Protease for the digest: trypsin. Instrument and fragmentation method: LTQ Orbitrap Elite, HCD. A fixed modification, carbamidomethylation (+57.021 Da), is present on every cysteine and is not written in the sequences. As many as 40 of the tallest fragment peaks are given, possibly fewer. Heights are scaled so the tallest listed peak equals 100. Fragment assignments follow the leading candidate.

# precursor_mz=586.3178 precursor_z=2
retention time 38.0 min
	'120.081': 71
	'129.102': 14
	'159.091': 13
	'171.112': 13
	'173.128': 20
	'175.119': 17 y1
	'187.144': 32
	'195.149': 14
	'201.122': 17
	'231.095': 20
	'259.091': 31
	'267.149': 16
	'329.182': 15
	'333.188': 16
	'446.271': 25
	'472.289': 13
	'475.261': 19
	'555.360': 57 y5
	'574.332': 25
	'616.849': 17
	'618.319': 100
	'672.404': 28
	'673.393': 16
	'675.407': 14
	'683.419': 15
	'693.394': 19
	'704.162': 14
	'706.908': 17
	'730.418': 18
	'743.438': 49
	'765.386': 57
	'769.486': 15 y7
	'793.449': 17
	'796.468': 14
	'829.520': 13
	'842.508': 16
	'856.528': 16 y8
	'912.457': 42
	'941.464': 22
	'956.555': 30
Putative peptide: ADESTLPIIGR
Match confidence: probable, 90%
Mods: none
Elemental formula: C50H86N14O18
Mass error: -2.9 ppm
Matched intensity: 11%
Cleavages seen: 4 of 10
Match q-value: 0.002